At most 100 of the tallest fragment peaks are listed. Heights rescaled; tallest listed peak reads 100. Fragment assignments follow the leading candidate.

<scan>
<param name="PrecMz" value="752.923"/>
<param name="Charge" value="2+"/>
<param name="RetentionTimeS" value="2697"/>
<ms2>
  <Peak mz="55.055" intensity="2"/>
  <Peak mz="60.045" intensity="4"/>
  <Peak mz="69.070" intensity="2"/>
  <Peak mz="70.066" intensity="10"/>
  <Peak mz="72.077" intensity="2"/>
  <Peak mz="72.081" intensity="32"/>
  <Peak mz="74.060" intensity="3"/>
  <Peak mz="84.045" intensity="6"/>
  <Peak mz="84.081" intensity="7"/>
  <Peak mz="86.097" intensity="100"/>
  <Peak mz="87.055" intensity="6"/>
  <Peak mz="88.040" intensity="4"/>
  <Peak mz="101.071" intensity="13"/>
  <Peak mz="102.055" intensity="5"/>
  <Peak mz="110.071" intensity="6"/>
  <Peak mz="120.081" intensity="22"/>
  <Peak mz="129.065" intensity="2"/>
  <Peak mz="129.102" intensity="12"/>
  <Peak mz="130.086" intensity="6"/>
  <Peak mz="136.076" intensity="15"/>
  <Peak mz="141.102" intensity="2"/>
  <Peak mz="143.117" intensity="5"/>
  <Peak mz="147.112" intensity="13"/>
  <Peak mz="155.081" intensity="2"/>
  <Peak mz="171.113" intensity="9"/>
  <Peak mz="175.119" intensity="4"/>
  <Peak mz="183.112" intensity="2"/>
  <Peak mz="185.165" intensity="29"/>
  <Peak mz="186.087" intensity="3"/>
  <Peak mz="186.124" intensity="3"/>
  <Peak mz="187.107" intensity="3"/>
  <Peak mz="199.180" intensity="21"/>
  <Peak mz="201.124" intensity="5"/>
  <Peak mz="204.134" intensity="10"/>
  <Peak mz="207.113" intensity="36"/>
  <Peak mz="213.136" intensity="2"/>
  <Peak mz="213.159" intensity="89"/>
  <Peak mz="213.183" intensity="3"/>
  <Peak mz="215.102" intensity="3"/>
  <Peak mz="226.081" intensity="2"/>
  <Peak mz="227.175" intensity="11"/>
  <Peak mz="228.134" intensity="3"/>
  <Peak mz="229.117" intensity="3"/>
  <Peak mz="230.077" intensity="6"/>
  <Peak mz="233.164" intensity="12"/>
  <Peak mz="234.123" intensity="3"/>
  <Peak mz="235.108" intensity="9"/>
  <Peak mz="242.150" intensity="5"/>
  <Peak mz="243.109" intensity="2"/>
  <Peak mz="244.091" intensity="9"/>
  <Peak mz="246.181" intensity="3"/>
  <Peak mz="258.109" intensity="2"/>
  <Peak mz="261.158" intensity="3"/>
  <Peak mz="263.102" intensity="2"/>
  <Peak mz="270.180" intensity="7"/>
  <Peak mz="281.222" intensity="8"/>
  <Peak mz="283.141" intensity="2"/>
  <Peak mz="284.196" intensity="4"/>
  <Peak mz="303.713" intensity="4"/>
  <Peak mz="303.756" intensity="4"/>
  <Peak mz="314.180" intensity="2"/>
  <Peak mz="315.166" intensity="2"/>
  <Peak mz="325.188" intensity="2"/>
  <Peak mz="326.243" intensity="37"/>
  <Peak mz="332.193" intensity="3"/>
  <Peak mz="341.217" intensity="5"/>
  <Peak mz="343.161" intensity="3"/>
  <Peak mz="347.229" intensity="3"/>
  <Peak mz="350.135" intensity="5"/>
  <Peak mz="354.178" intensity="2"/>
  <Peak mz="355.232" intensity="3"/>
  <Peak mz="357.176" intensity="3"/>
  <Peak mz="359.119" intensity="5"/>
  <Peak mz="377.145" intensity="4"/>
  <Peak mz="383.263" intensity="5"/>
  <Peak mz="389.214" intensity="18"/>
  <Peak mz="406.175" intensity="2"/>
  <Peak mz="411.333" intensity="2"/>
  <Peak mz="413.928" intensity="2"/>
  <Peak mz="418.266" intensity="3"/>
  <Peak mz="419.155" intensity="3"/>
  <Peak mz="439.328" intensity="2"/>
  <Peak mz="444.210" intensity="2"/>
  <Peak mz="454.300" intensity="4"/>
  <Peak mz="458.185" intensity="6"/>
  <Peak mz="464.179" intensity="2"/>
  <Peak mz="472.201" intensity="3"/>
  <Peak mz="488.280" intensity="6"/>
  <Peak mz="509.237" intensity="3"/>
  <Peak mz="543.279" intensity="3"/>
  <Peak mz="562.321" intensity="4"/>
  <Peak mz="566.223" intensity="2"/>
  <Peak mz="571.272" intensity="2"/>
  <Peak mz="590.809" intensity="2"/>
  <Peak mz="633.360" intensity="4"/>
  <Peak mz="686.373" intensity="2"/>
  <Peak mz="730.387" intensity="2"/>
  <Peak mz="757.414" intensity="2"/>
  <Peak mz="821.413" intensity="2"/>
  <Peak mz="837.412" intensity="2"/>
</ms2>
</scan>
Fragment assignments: 60.045 is imm S, 72.081 is imm V, 74.060 is imm T, 84.081 is imm K-NH3, 86.097 is imm L/I, 101.071 is int. GA-CO, 129.065 is int. GA, 129.102 is y1-H2O, 130.086 is y1-NH3, 143.117 is int. IG-CO, 147.112 is y1, 171.113 is int. IG, 183.112 is int. TV-H2O, 185.165 is a2, 199.180 is int. LI-CO, 201.124 is int. TV, 213.159 is b2, 227.175 is int. LI, 242.150 is int. IGA, 246.181 is y2, 284.196 is int. IIG, 326.243 is b3, 347.229 is y3, 355.232 is int. IIGA, 411.333 is a4, 418.266 is y4, 439.328 is b4, 562.321 is y6, 633.360 is y7, 837.412 is y9
Peptide matches:
1) VLIIGATGM[Oxidation]AGSATVK, 0.99
PTMs: oxidation on M9
Chemical formula: C65H117N17O21S
Calculated monoisotopic mass: 1503.8331 Da
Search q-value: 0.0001
Species: Fructobacillus tropaeoli
Precursor neutral mass: 1503.831 Da
Order not fixed by the main ion series: V1-L2, G5-T7, G8-M9, G11-S12

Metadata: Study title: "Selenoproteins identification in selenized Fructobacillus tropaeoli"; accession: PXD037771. Origin (species): Fructobacillus tropaeoli. Recorded for this sample: strain: CRL 2034; material: cell-free extract; medium: MRSf; time: 24 h growth; extract: size-exclusion chromatography selenium peak fraction, trypsin digest. The protease here was trypsin. Precursors were fragmented using HCD; instrument: Q Exactive HF.